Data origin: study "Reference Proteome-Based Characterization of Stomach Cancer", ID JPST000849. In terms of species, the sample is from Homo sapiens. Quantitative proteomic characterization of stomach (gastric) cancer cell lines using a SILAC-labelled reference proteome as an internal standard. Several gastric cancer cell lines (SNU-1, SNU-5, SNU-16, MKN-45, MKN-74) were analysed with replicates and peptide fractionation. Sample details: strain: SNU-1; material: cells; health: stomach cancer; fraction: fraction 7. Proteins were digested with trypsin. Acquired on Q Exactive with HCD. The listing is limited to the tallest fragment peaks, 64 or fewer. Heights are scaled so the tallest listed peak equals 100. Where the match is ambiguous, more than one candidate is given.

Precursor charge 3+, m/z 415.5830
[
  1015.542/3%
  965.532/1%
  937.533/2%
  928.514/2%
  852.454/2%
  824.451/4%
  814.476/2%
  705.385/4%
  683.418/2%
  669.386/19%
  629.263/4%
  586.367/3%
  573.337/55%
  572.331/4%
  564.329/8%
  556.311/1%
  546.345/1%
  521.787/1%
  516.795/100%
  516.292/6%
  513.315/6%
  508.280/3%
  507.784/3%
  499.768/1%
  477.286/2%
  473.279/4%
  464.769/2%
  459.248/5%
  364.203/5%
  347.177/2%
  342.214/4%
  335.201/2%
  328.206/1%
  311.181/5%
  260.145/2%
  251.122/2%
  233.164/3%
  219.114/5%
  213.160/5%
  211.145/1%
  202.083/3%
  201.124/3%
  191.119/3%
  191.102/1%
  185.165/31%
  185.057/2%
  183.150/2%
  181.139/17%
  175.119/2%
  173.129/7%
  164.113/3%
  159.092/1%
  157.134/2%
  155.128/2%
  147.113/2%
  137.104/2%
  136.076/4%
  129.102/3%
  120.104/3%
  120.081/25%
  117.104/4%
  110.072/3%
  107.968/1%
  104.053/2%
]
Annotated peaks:
181.139 y1 +R(+6.02)
328.206 y2 +F
459.248 y3 +M
572.331 y4 +I
669.386 y5 +P
473.279 y7²⁺ +NR(+6.02)
516.795 y8²⁺ +S
573.337 y9²⁺ +L
213.160 b2 +VL
164.113 y1-NH3
311.181 y2-NH3
814.476 y6-NH3
464.769 y7-NH3²⁺
507.784 y8-H2O²⁺
508.280 y8-NH3²⁺
564.329 y9-H2O²⁺
185.165 a2
173.129 LS-CO internal
183.150 PI-CO internal
201.124 LS internal
202.083 SN internal
211.145 PI internal
364.203 SNR(+6.02) internal
477.286 LSNR(+6.02) internal
104.053 Imm-M
120.081 Imm-F
Candidate: VLSNR(+6.02)PIMFR(+6.02)
Confidence in the match: confident, 99%
Competing matches: n/a
Error: +0.8 ppm | Matched intensity: 76% | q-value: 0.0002 | Organism: Homo sapiens | Observed mass: 1243.727 Da | Order taken from the database: N4-R5